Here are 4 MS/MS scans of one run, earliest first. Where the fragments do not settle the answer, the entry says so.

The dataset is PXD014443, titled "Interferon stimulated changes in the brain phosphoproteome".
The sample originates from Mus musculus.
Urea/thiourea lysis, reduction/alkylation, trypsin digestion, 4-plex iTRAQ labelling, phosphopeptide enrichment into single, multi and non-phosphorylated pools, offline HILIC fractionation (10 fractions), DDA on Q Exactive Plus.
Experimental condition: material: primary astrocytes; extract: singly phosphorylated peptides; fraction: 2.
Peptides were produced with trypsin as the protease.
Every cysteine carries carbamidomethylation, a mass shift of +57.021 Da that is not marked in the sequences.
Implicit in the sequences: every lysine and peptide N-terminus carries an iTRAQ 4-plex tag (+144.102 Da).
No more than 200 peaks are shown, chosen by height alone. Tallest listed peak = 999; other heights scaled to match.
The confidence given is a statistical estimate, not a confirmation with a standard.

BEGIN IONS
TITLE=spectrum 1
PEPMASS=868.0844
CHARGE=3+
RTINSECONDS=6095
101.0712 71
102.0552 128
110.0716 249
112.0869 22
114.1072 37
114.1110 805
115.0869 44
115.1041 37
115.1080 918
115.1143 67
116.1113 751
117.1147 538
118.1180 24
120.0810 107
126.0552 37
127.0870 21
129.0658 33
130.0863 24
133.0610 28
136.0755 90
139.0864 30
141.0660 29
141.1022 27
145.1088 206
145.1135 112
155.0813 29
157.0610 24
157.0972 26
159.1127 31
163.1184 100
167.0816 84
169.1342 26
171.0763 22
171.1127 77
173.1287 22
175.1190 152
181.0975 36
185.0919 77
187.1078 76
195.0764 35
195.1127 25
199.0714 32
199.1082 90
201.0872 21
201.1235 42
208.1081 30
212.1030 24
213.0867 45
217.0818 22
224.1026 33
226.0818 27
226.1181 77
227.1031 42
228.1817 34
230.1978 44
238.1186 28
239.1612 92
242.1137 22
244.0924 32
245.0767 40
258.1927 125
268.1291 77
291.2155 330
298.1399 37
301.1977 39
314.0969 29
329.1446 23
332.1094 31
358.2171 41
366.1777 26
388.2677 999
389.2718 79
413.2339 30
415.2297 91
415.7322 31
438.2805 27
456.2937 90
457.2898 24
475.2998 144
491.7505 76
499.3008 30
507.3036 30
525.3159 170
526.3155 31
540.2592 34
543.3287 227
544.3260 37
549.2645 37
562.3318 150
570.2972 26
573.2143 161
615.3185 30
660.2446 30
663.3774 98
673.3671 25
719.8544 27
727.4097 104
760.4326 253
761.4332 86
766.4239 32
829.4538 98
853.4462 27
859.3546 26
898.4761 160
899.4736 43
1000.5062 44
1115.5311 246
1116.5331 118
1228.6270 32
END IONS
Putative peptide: LPTSPSGSEDLSSVSSS(ph)PTSSPK
P(correct): 0.90
Chemical formula: C100[13C]6H177N26[15N]2O45P
Precursor error: +0.4 ppm
Share of listed intensity explained: 75%
Precursor neutral mass: 2601.231 Da
Annotated peaks: 102.0552: immonium E | 114.1072: reporter | 114.1110: reporter | 115.1041: reporter | 115.1080: reporter | 115.1143: reporter | 116.1113: reporter | 117.1147: reporter | 118.1180: reporter M+1 | 145.1088: whole tag | 157.0972: internal SP-CO | 159.1127: internal SV-CO | 167.0816: internal SP-H2O | 171.1127: internal PT-CO | 173.1287: internal LS-CO | 181.0975: internal PT-H2O | 185.0919: internal SP | 187.1078: internal SV | 199.0714: internal SE-H2O | 199.1082: internal PT | 201.1235: internal LS | 217.0818: internal SE | 224.1026: internal PSG-H2O | 230.1978: a1 | 242.1137: internal PSG | 245.0767: internal ED | 258.1927: b1 | 291.2155: y1 | 314.0969: internal SED-H2O | 329.1446: internal SPSG | 332.1094: internal SED | 388.2677: y2 | 389.2718: y2 M+1 | 415.2297: y7-H3PO4^2 | 415.7322: y7-H3PO4^2 M+1 | 438.2805: b3-H2O | 456.2937: b3 | 457.2898: y3-H2O | 475.2998: y3 | 525.3159: b4-H2O | 526.3155: b4-H2O M+1 | 543.3287: b4 | 562.3318: y4 | 573.2143: internal PSGSED | 663.3774: y5 | 727.4097: b6 | 760.4326: y6 | 761.4332: y6 M+1 | 766.4239: b7-H2O | 829.4538: y7-H3PO4 | 853.4462: b8-H2O | 1000.5062: b9 | 1115.5311: b10 | 1116.5331: b10 M+1 | 1228.6270: b11

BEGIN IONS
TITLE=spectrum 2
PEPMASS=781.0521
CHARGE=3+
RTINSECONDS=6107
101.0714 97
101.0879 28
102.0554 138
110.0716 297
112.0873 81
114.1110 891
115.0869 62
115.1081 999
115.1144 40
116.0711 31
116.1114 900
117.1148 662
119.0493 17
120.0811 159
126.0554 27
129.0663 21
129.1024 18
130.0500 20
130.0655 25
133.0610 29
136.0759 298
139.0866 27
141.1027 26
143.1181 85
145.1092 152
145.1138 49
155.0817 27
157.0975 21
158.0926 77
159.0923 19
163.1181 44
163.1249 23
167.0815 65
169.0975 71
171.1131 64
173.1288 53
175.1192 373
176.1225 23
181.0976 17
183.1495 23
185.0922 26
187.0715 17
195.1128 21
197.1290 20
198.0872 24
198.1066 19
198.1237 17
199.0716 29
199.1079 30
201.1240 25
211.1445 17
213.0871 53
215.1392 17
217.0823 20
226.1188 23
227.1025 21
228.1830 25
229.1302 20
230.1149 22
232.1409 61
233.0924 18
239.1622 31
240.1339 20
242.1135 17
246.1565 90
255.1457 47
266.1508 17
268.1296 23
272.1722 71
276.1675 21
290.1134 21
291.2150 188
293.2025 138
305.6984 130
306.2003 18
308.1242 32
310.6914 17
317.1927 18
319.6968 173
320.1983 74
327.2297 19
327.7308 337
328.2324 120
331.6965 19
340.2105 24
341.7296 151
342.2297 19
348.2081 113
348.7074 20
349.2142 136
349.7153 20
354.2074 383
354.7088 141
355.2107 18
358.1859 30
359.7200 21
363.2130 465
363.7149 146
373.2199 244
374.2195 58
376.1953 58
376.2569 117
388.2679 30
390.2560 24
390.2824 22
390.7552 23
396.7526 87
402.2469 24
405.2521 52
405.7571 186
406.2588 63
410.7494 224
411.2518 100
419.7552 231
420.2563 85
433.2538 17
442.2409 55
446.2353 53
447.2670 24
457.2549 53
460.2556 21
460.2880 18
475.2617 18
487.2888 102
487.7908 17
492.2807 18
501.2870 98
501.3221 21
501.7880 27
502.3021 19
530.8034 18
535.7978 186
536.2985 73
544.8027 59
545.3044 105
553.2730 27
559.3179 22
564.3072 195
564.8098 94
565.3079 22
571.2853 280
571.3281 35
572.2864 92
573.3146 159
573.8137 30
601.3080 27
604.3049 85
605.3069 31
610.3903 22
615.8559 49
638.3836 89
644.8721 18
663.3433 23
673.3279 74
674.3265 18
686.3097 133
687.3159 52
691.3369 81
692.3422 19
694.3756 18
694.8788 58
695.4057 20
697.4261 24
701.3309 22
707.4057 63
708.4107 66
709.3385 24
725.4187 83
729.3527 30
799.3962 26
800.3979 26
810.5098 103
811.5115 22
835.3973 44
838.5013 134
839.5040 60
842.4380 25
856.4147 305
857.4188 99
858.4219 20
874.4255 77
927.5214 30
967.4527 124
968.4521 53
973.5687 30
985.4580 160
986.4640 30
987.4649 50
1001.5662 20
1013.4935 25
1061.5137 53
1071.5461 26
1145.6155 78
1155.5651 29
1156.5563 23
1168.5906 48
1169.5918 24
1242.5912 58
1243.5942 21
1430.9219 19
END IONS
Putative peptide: RISHSLYSGIEGLDES(ph)PTR
P(correct): 0.98
Chemical formula: C94[13C]3H158N28[15N]O36P
Precursor error: +4.8 ppm
Share of listed intensity explained: 65%
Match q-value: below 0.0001
Precursor neutral mass: 2340.134 Da
Annotated peaks: 102.0554: immonium E | 110.0716: immonium H | 112.0873: immonium R-NH3 | 114.1110: reporter | 115.1081: reporter | 115.1144: reporter | 116.1114: reporter | 117.1148: reporter | 136.0759: immonium Y | 143.1181: internal GI-CO | 145.1092: whole tag | 158.0926: y1-NH3 | 171.1131: internal GI | 173.1288: internal IS-CO | 175.1192: y1 | 176.1225: y1 M+1 | 181.0976: internal PT-H2O | 187.0715: internal EG | 199.1079: internal PT | 201.1240: internal IS | 276.1675: y2 | 290.1134: internal YSG-H2O | 308.1242: internal YSG | 310.6914: b4-H2O^2 | 319.6968: b4^2 | 320.1983: b4^2 M+1 | 354.2074: b5-H2O^2 | 354.7088: b5-H2O^2 M+1 | 355.2107: y3-H2O | 363.2130: b5^2 | 363.7149: b5^2 M+1 | 373.2199: y3 | 374.2195: y3 M+1 | 410.7494: b6-H2O^2 | 411.2518: b6-H2O^2 M+1 | 419.7552: b6^2 | 420.2563: b6^2 M+1 | 442.2409: y4-H3PO4 | 492.2807: b7-H2O^2 | 501.2870: b7^2 | 501.3221: b3 | 501.7880: b7^2 M+1 | 535.7978: b8-H2O^2 | 536.2985: b8-H2O^2 M+1 | 544.8027: b8^2 | 564.3072: b9-H2O^2 | 564.8098: b9-H2O^2 M+1 | 565.3079: b9-H2O^2 M+2 | 571.2853: y5-H3PO4 | 572.2864: y5-H3PO4 M+1 | 573.3146: b9^2 | 573.8137: b9^2 M+1 | 610.3903: a4 | 638.3836: b4 | 686.3097: y6-H3PO4 | 687.3159: y6-H3PO4 M+1 | 694.3756: b11^2 | 697.4261: a5 | 707.4057: b5-H2O | 725.4187: b5 | 799.3962: y7-H3PO4 | 800.3979: y7-H3PO4 M+1 | 810.5098: a6 | 811.5115: a6 M+1 | 838.5013: b6 | 839.5040: b6 M+1 | 856.4147: y8-H3PO4 | 857.4188: y8-H3PO4 M+1 | 858.4219: y8-H3PO4 M+2 | 973.5687: a7 | 985.4580: y9-H3PO4 | 986.4640: y9-H3PO4 M+1 | 1001.5662: b7 | 1145.6155: b9 | 1155.5651: y11-H3PO4 | 1242.5912: y12-H3PO4 | 1243.5942: y12-H3PO4 M+1

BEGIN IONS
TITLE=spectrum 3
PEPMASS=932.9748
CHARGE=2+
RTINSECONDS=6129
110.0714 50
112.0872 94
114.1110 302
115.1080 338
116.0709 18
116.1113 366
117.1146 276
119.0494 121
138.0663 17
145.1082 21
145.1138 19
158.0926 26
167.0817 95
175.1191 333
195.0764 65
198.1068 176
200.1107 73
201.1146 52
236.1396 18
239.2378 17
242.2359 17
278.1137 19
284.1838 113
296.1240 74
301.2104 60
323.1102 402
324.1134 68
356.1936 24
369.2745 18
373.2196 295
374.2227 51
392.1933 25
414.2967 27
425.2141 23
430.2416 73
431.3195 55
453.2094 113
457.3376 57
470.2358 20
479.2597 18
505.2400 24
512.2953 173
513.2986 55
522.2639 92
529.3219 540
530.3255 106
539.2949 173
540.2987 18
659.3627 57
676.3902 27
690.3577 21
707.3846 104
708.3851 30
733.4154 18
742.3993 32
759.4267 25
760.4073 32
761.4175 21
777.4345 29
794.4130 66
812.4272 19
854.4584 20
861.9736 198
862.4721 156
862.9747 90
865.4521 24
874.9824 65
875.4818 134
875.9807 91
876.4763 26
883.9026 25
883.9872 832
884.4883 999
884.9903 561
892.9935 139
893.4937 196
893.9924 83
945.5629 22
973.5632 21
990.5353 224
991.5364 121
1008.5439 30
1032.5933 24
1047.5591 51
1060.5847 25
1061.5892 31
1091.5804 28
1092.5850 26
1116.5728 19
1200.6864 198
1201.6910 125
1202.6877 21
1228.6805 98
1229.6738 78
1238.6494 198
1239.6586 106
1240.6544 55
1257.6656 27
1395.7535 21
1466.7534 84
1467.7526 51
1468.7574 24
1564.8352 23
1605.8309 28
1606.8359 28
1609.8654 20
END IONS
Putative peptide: RIDFTPVSPAPS(ph)PTR
P(correct): 0.99
Chemical formula: C77[13C]3H130N22[15N]O26P
Precursor error: -0.8 ppm
Share of listed intensity explained: 68%
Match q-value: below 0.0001
Precursor neutral mass: 1863.935 Da
Annotated peaks: 112.0872: immonium R-NH3 | 114.1110: reporter | 115.1080: reporter | 116.1113: reporter | 117.1146: reporter | 145.1082: whole tag | 158.0926: y1-NH3 | 175.1191: y1 | 301.2104: b1 | 356.1936: y3-NH3 | 373.2196: y3 | 374.2227: y3 M+1 | 414.2967: b2 | 512.2953: b3-NH3 | 513.2986: b3-NH3 M+1 | 529.3219: b3 | 530.3255: b3 M+1 | 539.2949: y5-H3PO4 | 540.2987: y5-H3PO4 M+1 | 659.3627: b4-NH3 | 676.3902: b4 | 707.3846: y7-H3PO4 | 708.3851: y7-H3PO4 M+1 | 759.4267: b5-H2O | 760.4073: b5-NH3 | 761.4175: b5-NH3 M+1 | 777.4345: b5 | 794.4130: y8-H3PO4 | 883.9872: precursor-H3PO4^2 | 884.4883: precursor-H3PO4^2 M+1 | 884.9903: precursor-H3PO4^2 M+2 | 945.5629: a7 | 973.5632: b7 | 990.5353: y10-H3PO4 | 991.5364: y10-H3PO4 M+1 | 1032.5933: a8 | 1060.5847: b8 | 1061.5892: b8 M+1 | 1091.5804: y11-H3PO4 | 1092.5850: y11-H3PO4 M+1 | 1200.6864: a10 | 1201.6910: a10 M+1 | 1202.6877: a10 M+2 | 1228.6805: b10 | 1229.6738: b10 M+1 | 1238.6494: y12-H3PO4 | 1239.6586: y12-H3PO4 M+1 | 1240.6544: y12-H3PO4 M+2 | 1466.7534: y14-H3PO4 | 1467.7526: y14-H3PO4 M+1 | 1468.7574: y14-H3PO4 M+2

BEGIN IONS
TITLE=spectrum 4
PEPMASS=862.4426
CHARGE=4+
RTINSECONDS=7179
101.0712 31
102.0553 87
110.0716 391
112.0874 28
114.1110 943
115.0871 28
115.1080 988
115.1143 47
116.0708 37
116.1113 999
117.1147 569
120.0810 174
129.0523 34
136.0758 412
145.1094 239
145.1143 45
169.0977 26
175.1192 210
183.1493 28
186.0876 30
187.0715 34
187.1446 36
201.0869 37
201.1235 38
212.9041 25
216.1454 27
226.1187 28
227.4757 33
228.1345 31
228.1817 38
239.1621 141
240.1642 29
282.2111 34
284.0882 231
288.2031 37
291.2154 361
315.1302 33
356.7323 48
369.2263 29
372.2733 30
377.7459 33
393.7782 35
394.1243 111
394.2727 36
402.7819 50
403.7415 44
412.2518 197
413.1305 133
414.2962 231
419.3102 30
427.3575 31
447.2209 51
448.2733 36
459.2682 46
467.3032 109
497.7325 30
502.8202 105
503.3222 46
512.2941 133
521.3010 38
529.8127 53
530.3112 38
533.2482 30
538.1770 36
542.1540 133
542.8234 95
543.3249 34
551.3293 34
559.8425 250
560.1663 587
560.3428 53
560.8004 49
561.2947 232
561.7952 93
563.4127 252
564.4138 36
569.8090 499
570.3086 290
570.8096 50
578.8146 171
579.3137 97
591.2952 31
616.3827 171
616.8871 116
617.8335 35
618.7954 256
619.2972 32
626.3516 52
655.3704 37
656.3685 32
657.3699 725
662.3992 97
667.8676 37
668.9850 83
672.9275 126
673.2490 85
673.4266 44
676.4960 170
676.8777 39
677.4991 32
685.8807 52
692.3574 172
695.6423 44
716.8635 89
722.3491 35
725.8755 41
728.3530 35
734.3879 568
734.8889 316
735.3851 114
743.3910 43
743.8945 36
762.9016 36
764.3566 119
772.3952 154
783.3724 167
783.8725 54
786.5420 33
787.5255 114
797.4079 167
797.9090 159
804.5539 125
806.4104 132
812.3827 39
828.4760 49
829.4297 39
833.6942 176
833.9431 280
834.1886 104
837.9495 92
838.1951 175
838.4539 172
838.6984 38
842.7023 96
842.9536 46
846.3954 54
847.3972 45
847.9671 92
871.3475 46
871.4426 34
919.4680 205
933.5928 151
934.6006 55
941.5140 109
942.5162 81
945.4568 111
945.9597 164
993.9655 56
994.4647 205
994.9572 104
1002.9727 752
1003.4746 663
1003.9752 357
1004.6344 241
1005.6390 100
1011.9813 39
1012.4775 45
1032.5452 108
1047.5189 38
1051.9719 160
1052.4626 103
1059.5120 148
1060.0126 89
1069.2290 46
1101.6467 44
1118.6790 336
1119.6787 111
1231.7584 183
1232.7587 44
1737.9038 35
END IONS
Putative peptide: LRPSRS(ph)AEDLTDGSYDDILNAEQLKK
P(correct): 0.60
Runners-up: LRPS(ph)RSAEDLTDGSYDDILNAEQLKK, probability 0.35
The doubt is over which residue is modified.
Precursor neutral mass: 3445.741 Da
Annotated peaks (first sequence): 101.0712: immonium Q | 102.0553: immonium E | 112.0874: immonium R-NH3 | 114.1110: reporter | 115.1080: reporter | 115.1143: reporter | 116.1113: reporter | 117.1147: reporter | 136.0758: immonium Y | 145.1094: whole tag | 186.0876: internal NA | 201.0869: internal AE | 228.1345: internal LN | 282.2111: y2^2 | 291.2154: y1 | 315.1302: internal NAE | 369.2263: b5-NH3^2 | 377.7459: b5^2 | 394.1243: internal YDD | 394.2727: y4-NH3^2 | 402.7819: y4^2 | 412.2518: b6-H3PO4^2 | 414.2962: b2 | 467.3032: y5^2 | 502.8202: y6^2 | 503.3222: y6^2 M+1 | 512.2941: b8-H3PO4^2 | 551.3293: y7-NH3^2 | 559.8425: y7^2 | 560.3428: y7^2 M+1 | 563.4127: y2 | 564.4138: y2 M+1 | 569.8090: b9-H3PO4^2 | 570.3086: b9-H3PO4^2 M+1 | 570.8096: b9-H3PO4^2 M+2 | 616.3827: y8^2 | 616.8871: y8^2 M+1 | 618.7954: b9^2 | 619.2972: b9^2 M+1 | 626.3516: b10-H3PO4^2 | 672.9275: y9^2 | 673.4266: y9^2 M+1 | 676.4960: y3 | 676.8777: b11-H3PO4^2 | 677.4991: y3 M+1 | 716.8635: b11-H2O^2 | 734.3879: b12-H3PO4^2 | 734.8889: b12-H3PO4^2 M+1 | 735.3851: b12-H3PO4^2 M+2 | 762.9016: b13-H3PO4^2 | 783.3724: b12^2 | 783.8725: b12^2 M+1 | 786.5420: y4-H2O | 787.5255: y4-NH3 | 804.5539: y4 | 806.4104: b14-H3PO4^2 | 837.9495: precursor-H3PO4^4 | 838.1951: precursor-H3PO4^4 M+1 | 846.3954: b14-H2O^2 | 933.5928: y5 | 934.6006: y5 M+1 | 941.5140: y14^2 | 945.4568: b16-H3PO4^2 | 945.9597: b16-H3PO4^2 M+1 | 1002.9727: b17-H3PO4^2 | 1003.4746: b17-H3PO4^2 M+1 | 1003.9752: b17-H3PO4^2 M+2 | 1004.6344: y6 | 1005.6390: y6 M+1 | 1051.9719: b17^2 | 1059.5120: b18-H3PO4^2 | 1060.0126: b18-H3PO4^2 M+1 | 1101.6467: y7-NH3 | 1118.6790: y7 | 1119.6787: y7 M+1 | 1231.7584: y8 | 1232.7587: y8 M+1